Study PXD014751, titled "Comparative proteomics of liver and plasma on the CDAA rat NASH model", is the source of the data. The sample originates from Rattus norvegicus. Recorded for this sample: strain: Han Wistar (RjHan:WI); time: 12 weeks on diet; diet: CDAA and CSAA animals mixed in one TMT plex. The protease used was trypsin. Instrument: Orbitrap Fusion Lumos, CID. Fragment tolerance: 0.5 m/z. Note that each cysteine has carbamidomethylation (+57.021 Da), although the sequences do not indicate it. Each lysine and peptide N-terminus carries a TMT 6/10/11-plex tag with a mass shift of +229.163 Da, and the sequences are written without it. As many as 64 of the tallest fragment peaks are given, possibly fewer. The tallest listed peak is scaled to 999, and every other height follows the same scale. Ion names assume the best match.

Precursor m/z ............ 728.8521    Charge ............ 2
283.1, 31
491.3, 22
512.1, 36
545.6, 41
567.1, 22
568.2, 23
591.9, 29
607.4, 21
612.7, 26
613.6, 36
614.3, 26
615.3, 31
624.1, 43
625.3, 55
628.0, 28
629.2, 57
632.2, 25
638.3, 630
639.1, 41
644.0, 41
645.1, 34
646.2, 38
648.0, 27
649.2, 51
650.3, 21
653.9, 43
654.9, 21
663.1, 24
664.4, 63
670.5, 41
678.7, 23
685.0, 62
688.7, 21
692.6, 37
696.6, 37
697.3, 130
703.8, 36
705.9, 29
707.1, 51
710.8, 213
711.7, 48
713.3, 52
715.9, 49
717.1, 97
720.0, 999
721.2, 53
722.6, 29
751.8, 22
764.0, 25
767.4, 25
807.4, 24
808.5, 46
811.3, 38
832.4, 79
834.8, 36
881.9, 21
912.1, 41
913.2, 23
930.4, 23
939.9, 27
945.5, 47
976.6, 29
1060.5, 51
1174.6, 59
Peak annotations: y2 +TY 283.1; y5 +LDN 625.3; y7 +GE 811.3; b6 832.4; b7 +L 945.5; b8 +D 1060.5; b9 +N 1174.6; precursor-H2O++ 720.0
Peptide call: LDSTGELDNTY
Confidence in the match: 99%
Alternative assignments: -
Chemical formula: C59[13C]4H98N13[15N]O25; Theoretical neutral mass: 1455.6932 Da; Mass error: -2.4 ppm; Matched intensity: 32%; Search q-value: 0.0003; Neutral mass: 1455.690 Da